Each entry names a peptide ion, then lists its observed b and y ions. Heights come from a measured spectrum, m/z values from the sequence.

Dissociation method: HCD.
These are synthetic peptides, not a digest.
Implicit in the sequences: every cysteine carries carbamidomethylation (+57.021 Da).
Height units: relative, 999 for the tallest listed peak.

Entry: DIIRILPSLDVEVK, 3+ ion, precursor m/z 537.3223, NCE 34
147.1128 220 y1
229.1183 360 b2
246.1812 460 y2
249.6554 360 b4^2+
306.1974 160 b5^2+
342.2024 20 b3
351.7053 30 y6^2+
362.7394 60 b6^2+
375.2238 150 y3
411.2658 40 b7^2+
443.7477 669 y8^2+
454.7818 30 b8^2+
474.2922 250 y4
498.3035 749 b4
589.3192 360 y5
611.3875 999 b5
634.8823 50 y11^2+
691.4243 400 y12^2+
702.4033 170 y6
724.4716 609 b6
789.4352 260 y7
886.4880 529 y8
908.5564 150 b8
1136.6674 30 b10

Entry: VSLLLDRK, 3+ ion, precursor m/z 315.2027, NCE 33
147.1128 150 y1
152.1106 40 y2^2+
187.1077 60 b2
303.2139 460 y2
322.7081 50 y5^2+
418.2408 350 y3
531.3250 989 y4
644.4090 999 y5
757.4930 30 y6

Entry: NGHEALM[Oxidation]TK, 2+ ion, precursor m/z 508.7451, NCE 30
147.1128 160 y1
172.0717 10 b2
248.1605 130 y2
309.1306 210 b3
395.1959 80 y3
423.2129 999 y7^2+
438.1732 110 b4
451.7237 270 y8^2+
508.2799 200 y4
579.3171 230 y5
622.2944 120 b6
708.3597 410 y6
769.3298 70 b7
845.4186 60 y7

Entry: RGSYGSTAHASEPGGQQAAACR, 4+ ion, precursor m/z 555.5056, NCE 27
175.1190 30 y1
239.1156 40 y4^2+
274.6341 30 y5^2+
330.1580 40 b10^3+
335.1496 70 y2
338.6634 40 y6^2+
406.1867 240 y3
453.5410 50 b14^3+
459.2148 60 b9^2+
459.7141 20 y9^2+
472.5481 140 b15^3+
477.2238 579 y4
494.7334 70 b10^2+
508.2405 20 y10^2+
515.2343 120 b16^3+
521.2466 30 b5
538.2494 90 b11^2+
548.2609 619 y5
557.9205 150 b17^3+
581.5995 150 b18^3+
602.7707 999 b12^2+
651.2971 70 b13^2+
651.7964 40 y13^2+
676.3195 320 y6
679.8078 559 b14^2+
708.3185 500 b15^2+
709.3264 100 b7
772.3478 410 b16^2+
780.3635 40 b8
836.3771 70 b17^2+
871.8957 20 b18^2+
917.4224 20 b9
988.4595 20 b10
1204.5342 40 b12

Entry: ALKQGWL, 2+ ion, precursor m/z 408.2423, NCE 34
132.1019 659 y1
185.1284 200 b2
313.2234 20 b3
318.1812 130 y2
441.2820 70 b4
498.3035 110 b5
503.2613 90 y4
631.3562 999 y5
684.3828 60 b6
744.4403 130 y6